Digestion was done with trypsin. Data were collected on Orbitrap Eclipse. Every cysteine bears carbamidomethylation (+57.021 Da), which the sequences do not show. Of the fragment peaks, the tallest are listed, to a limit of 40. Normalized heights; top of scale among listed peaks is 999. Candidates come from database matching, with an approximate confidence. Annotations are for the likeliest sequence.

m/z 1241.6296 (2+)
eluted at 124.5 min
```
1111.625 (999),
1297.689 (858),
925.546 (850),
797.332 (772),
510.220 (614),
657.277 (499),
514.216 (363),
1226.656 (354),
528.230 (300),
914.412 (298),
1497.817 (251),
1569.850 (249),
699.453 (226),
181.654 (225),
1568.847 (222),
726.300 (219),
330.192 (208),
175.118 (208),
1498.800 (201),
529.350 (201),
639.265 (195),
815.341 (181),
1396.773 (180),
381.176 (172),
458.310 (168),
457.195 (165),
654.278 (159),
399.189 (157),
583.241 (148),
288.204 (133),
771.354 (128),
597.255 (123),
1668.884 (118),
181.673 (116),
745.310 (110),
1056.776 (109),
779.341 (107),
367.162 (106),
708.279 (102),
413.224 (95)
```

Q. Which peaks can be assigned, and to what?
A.
175.12	y1 +R
288.20	y2 +L
458.31	y4 +AV
529.35	y5 +A
699.45	y7 +GL
925.55	y9 +PE
1111.63	y10 +W
1226.66	y11 +D
1297.69	y12 +A
1396.77	y13 +V
1497.82	y14 +T
1568.85	y15 +A
399.19	b4
528.23	b5 +E
657.28	b6 +E
815.34	b8 +SA
914.41	b9 +V
381.18	b4-H2O
510.22	b5-H2O
639.27	b6-H2O
726.30	b7-H2O
797.33	b8-H2O
457.20	int PTEE
1569.85	y15 isotope

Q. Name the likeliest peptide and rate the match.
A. (ac)-TGPTEESAVATVADWPEGLAAVLR
Assignment confidence: firm, 99%